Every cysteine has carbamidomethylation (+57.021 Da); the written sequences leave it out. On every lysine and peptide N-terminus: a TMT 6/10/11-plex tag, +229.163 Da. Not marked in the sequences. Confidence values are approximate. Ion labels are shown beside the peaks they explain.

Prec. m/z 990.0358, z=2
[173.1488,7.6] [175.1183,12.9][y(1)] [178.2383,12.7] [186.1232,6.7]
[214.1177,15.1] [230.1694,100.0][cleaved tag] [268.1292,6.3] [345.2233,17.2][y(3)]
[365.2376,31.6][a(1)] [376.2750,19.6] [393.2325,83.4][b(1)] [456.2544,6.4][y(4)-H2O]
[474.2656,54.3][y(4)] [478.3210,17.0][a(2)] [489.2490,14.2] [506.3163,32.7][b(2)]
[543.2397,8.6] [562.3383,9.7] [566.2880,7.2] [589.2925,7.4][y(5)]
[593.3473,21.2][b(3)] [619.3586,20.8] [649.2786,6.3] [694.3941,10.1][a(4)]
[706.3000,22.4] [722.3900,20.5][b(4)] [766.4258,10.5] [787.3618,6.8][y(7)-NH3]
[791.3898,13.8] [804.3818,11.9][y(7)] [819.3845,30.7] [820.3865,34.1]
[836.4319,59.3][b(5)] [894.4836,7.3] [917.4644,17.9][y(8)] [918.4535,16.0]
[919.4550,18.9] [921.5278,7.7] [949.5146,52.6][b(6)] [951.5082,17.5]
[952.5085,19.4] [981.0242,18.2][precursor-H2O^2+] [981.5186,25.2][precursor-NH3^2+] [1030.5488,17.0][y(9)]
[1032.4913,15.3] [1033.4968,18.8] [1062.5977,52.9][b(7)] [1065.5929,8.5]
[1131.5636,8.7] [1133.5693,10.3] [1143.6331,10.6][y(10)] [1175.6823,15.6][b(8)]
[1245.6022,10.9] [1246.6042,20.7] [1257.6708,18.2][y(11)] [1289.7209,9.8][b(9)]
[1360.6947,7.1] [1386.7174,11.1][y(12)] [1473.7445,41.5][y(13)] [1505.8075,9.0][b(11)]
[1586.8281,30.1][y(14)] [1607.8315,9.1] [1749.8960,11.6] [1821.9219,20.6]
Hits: {"YISENLIINTDELGR": "high, 99%"}
Mods: only the fixed ones; Molecular formula: C84[13C]4H144N21[15N]O29; Error: -0.2 ppm; Organism: Felis catus; Neutral mass: 1978.057 Da; Residues whose order the peaks leave open: L13-G14
Probably co-isolated: GSDCGIVNVNIPTSGAEIGGAFGGEK, charge 3, m/z 988.84; its peaks: 376.28 y(1), 489.25 b(3), 562.34 y(3), 619.36 y(4), 649.28 b(4), 706.30 b(5), 766.43 y(5), 819.38 b(6), 894.48 y(7), 918.45 b(7), 951.51 y(8), 1032.49 b(8), 1131.56 b(9), 1245.60 b(10)

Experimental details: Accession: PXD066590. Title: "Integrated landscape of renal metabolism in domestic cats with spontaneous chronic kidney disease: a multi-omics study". Species sampled: Felis catus. Tissue bead-beaten in RIPA, spiked with beta-lactoglobulin, reduced, alkylated, acetone precipitated, trypsin/Lys-C digested, TMT 6-plex labelled, pooled, RP and SCX cleaned; nanoLC-MS/MS on Orbitrap Fusion Lumos, three injections per TMT set. Conditions of this sample: material: kidney cortex. Proteins were subjected to digestion with trypsin. Mass spectrometer: Orbitrap Fusion Lumos.